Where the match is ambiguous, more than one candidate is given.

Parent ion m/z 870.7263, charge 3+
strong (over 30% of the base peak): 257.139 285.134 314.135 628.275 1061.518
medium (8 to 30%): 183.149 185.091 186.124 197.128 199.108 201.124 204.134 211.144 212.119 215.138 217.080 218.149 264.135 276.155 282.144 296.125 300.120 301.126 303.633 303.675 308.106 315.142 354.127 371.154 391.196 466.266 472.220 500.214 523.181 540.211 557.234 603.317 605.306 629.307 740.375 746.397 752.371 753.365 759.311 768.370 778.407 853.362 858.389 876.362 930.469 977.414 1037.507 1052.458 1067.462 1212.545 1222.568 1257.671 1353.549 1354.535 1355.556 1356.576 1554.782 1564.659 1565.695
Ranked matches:
* FC[Carbamidomethyl]SLC[Carbamidomethyl]HATFNDPVMAQQHYVGK	0.90
Calculated mass: 2609.1614 Da; Intensity explained: 15%; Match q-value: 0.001; Protein: Zinc finger protein 346 (ZNF346, Q9UL40); Protein positions: 186-207; Species: Homo sapiens; Measured neutral mass: 2609.157 Da
Peak labels: y9 (1061.518), y2 (204.134), b11 (1353.549), y2-H2O (186.124), y8 (930.469), y5 (603.317), b8 (977.414), b2 (308.106), y4 (466.266), b7 (876.362)

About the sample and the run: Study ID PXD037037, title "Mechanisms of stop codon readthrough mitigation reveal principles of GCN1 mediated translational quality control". Species in the dataset: Caenorhabditis elegans and Homo sapiens. Peptides were generated by digestion with trypsin. Acquisition: HCD on Q Exactive HF.